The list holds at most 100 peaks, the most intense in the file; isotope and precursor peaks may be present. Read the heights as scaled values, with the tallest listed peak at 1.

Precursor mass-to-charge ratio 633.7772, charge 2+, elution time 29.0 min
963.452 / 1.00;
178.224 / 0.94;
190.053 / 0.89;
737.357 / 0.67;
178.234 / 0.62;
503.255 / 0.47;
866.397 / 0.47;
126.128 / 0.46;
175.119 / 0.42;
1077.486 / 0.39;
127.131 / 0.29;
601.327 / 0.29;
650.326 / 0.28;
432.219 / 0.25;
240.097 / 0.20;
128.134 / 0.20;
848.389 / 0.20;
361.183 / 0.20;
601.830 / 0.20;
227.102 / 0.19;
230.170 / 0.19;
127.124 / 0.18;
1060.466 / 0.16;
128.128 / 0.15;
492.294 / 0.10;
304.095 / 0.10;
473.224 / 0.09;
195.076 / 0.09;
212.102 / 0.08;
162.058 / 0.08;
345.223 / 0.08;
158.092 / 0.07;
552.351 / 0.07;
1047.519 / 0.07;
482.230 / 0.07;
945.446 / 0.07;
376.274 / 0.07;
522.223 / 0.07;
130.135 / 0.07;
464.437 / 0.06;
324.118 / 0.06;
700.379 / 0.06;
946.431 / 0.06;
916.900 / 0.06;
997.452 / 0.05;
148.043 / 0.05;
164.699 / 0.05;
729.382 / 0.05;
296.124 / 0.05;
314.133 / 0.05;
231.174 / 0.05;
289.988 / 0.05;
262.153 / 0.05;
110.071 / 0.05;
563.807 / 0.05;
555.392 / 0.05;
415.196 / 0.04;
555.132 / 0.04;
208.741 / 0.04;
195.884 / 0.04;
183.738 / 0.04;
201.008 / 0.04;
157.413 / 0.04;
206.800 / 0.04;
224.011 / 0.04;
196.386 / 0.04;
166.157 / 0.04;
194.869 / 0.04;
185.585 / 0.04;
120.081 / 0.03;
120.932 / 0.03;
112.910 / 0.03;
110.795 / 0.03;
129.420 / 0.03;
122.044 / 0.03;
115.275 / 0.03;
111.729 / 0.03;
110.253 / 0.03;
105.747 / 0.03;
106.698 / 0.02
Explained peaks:
* 120.081 = immonium F
* 126.128 = reporter
* 127.124 = reporter
* 127.131 = reporter
* 128.128 = reporter
* 128.134 = reporter
* 130.135 = reporter
* 158.092 = y1-NH3
* 162.058 = a1
* 175.119 = y1
* 190.053 = b1
* 212.102 = int. NP
* 227.102 = int. PE
* 240.097 = b2-CH4SO
* 296.124 = int. PES-H2O
* 304.095 = b2
* 314.133 = int. PES
* 361.183 = y3
* 415.196 = y4-NH3
* 432.219 = y4
* 473.224 = y9-H2O^2
* 482.230 = y9^2
* 503.255 = y5
* 650.326 = y6
* 737.357 = y7
* 848.389 = y8-H2O
* 866.397 = y8
* 945.446 = y9-H2O
* 946.431 = y9-NH3
* 963.452 = y9
* 1060.466 = y10-NH3
* 1077.486 = y10
Proposed sequence: (+42.01)-M(+15.99)NPESFAAGER (firm)
Formula: C52H79N15O20S | Intensity explained: 65% | Cleavages seen: 9 of 10

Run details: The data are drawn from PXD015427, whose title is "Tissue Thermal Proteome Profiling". Species of origin: Rattus norvegicus. The digestion used trypsin. These are HCD spectra acquired on Q Exactive.